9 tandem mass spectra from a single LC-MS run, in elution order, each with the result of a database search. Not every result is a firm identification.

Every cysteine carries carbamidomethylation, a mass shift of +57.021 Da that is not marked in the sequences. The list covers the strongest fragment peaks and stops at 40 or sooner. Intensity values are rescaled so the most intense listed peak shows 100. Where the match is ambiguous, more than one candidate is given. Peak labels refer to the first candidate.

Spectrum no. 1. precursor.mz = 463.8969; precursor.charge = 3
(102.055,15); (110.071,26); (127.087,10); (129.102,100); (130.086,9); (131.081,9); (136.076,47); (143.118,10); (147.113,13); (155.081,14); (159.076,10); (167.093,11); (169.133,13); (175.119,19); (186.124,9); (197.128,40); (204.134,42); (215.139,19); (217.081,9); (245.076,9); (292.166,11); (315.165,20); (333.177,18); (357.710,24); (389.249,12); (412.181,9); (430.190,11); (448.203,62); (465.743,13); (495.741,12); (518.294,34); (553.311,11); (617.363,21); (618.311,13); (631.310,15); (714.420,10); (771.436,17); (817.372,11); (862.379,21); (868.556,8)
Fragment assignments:
* 102.055 = imm(E)
* 175.119 = y1+
* 186.124 = y3-H2O++
* 389.249 = y3+
* 412.181 = b4+
* 518.294 = y4+
Rank 1: (ac)-GNPTGQQFEITR
Confidence in the match: probable, 90%
Lower-ranked matches: n/a
Monoisotopic mass: 1388.6684 Da; Precursor mass error: +0.3 ppm; Taxon: Amycolatopsis mediterranei; Order not shown by the fragments: G1-T4, G5-F8, I10-T11

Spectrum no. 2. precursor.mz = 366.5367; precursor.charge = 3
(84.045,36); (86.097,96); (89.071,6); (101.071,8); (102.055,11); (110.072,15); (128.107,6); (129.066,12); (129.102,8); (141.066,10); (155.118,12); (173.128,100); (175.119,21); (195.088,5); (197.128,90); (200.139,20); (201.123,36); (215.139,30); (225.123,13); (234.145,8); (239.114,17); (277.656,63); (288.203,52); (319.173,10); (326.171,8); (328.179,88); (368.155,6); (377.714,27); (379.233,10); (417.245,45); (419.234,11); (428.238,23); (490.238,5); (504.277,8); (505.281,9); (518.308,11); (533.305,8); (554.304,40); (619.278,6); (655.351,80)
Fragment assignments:
* 84.045 = imm(E-H2O)
* 86.097 = imm(L/I)
* 102.055 = a1+
* 110.072 = imm(H)
* 173.128 = int(TV-CO)
* 175.119 = y1+
* 201.123 = int(TV)
* 215.139 = a2+
* 225.123 = b2-H2O+
* 239.114 = int(TH)
* 277.656 = y4++
* 288.203 = y2+
* 319.173 = y5-H2O++
* 326.171 = b3-H2O+
* 328.179 = y5++
* 368.155 = int(THE)
* 377.714 = y6++
* 417.245 = y3+
* 419.234 = y7-H2O++
* 428.238 = y7++
* 554.304 = y4+
* 655.351 = y5+
Rank 1: ELTVTHEIR
Confidence in the match: confident, 99%
Lower-ranked matches: n/a
Monoisotopic mass: 1096.5877 Da; Precursor mass error: +0.5 ppm; Taxon: Amycolatopsis mediterranei; Order not shown by the fragments: E1-L2

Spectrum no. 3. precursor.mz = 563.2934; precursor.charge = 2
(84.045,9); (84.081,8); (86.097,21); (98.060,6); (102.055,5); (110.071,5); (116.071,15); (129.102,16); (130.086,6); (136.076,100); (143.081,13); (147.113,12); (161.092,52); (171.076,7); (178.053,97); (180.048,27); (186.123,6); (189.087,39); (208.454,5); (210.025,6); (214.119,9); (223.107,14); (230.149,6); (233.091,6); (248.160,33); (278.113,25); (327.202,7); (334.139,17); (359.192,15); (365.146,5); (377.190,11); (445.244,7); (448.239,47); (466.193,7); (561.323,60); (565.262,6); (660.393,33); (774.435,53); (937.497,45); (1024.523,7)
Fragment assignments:
* 84.045 = imm(E-H2O)
* 84.081 = imm(K-NH3)
* 86.097 = imm(L/I)
* 102.055 = imm(E)
* 129.102 = y1-H2O+
* 130.086 = y1-NH3+
* 136.076 = imm(Y)
* 147.113 = y1+
* 161.092 = a2+
* 171.076 = b2-H2O+
* 186.123 = int(NV-CO)
* 189.087 = b2+
* 214.119 = int(NV)
* 230.149 = y2-H2O+
* 248.160 = y2+
* 278.113 = int(YN)
* 327.202 = int(NVI)
* 334.139 = b3-H2O+
* 359.192 = y3-H2O+
* 365.146 = int(SYN)
* 448.239 = y4+
* 466.193 = b4+
* 561.323 = y5+
* 565.262 = b5+
* 660.393 = y6+
* 774.435 = y7+
* 937.497 = y8+
* 1024.523 = y9+
Rank 1: TSYNVIAETK
Confidence in the match: confident, 99%
Lower-ranked matches: n/a
Monoisotopic mass: 1124.5714 Da; Precursor mass error: +0.8 ppm; Taxon: Amycolatopsis mediterranei; Order not shown by the fragments: A7-E8

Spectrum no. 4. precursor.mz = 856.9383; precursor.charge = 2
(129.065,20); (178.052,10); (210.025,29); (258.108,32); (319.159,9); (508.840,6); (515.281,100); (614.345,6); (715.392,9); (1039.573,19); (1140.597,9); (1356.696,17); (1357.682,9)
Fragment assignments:
* 129.065 = b2+
* 258.108 = b3+
* 319.159 = y3+
* 515.281 = y5+
* 614.345 = y6+
* 715.392 = y7+
* 1039.573 = y11+
* 1356.696 = y14+
Rank 1: GAEVTDTGGPITVPVGDK
Confidence in the match: probable, 90%
Lower-ranked matches: n/a
Monoisotopic mass: 1711.8628 Da; Precursor mass error: -0.5 ppm; Taxon: Amycolatopsis mediterranei; Order not shown by the fragments: G1-A2, T5-T7, G8-I11, P14-V15, G16-K18

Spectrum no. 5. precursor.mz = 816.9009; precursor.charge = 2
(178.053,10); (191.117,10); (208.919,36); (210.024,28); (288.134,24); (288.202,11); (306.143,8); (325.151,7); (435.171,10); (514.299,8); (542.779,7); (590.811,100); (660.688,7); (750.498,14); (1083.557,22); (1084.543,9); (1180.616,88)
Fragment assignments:
* 191.117 = a2+
* 288.134 = b3-H2O+
* 288.202 = y2+
* 306.143 = b3+
* 435.171 = b4-H2O+
* 514.299 = y4+
* 590.811 = y10++
* 1083.557 = y9+
* 1180.616 = y10+
Rank 1: AFSM(ox)PPEEITPELR
Confidence in the match: probable, 90%
Lower-ranked matches: n/a
Monoisotopic mass: 1631.7865 Da; Precursor mass error: +0.5 ppm; Taxon: Amycolatopsis mediterranei; Order not shown by the fragments: A1-S3, P6-T10, P11-E12, L13-R14

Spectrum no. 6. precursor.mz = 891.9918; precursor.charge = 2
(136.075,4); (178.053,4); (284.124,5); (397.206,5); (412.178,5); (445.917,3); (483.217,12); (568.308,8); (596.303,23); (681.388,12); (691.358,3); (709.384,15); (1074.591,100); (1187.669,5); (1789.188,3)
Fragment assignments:
* 136.075 = imm(Y)
* 284.124 = int(PGE)
* 397.206 = b4+
* 412.178 = int(PGEQ)
* 483.217 = int(PGEQA)
* 568.308 = a6+
* 596.303 = b6+
* 681.388 = a7+
* 709.384 = b7+
* 1074.591 = y10+
* 1187.669 = y11+
Rank 1: LPGEQAIPAYTPSIAVR
Confidence in the match: possible, 60%
Lower-ranked matches: n/a

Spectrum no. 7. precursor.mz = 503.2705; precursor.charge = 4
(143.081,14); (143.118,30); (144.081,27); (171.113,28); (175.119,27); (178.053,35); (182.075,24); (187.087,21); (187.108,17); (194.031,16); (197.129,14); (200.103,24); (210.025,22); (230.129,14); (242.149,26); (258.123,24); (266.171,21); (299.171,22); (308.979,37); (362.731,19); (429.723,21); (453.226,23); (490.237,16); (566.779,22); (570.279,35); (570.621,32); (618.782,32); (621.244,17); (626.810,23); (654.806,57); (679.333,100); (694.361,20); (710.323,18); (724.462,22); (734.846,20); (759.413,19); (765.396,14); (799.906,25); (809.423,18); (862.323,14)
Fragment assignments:
* 143.118 = a2+
* 171.113 = b2+
* 175.119 = y1+
* 266.171 = y4++
* 299.171 = int(GLQ)
* 453.226 = y11+++
* 566.779 = y9++
* 679.333 = y11++
* 734.846 = y12-NH3++
* 799.906 = y13++
* 809.423 = y6+
Rank 1: IGLQLQPQHADYDSIRR
Confidence in the match: probable, 90%
Lower-ranked matches: n/a
Monoisotopic mass: 2009.0443 Da; Precursor mass error: +4.3 ppm; Taxon: Amycolatopsis mediterranei; Order not shown by the fragments: I1-G2, L3-Q4, L5-Q6, P7-Q8, H9-D11, Y12-D13, S14-R16

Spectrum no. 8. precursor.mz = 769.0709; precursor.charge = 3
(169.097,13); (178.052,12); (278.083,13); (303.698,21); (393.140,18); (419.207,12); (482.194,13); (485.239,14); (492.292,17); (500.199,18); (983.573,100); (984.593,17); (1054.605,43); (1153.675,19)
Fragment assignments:
* 169.097 = int(AP)
* 482.194 = b5-H2O+
* 492.292 = y9++
* 500.199 = b5+
* 983.573 = y9+
* 1054.605 = y10+
* 1153.675 = y11+
Rank 1: EDPSAPSSVNPAVAPELDAVVLK
Confidence in the match: possible, 60%
Lower-ranked matches: n/a

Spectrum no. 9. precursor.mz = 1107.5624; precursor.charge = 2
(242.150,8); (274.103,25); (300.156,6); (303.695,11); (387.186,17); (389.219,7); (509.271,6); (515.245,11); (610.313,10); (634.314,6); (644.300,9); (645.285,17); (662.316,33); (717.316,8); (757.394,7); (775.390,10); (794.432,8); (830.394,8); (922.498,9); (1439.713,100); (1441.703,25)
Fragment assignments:
* 242.150 = int(LQ)
* 274.103 = b3+
* 300.156 = int(GEL)
* 387.186 = b4+
* 389.219 = int(LQF)
* 509.271 = y5+
* 515.245 = b5+
* 610.313 = y6+
* 634.314 = a6+
* 644.300 = b6-H2O+
* 645.285 = b6-NH3+
* 662.316 = b6+
* 775.390 = b7+
* 794.432 = y8+
* 922.498 = y10+
* 1439.713 = y14+
Rank 1: SGELQFIPEYQGAAITTGFGK
Confidence in the match: probable, 90%
Lower-ranked matches: n/a
Monoisotopic mass: 2213.1004 Da; Precursor mass error: +4.4 ppm; Taxon: Amycolatopsis mediterranei; Order not shown by the fragments: S1-E3, P8-Q11, G12-A13, A14-I15, T17-K21

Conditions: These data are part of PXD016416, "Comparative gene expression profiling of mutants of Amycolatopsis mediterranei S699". Sampled organism(s): Amycolatopsis mediterranei S699. Enzyme used for proteolysis: trypsin. Run on Q Exactive.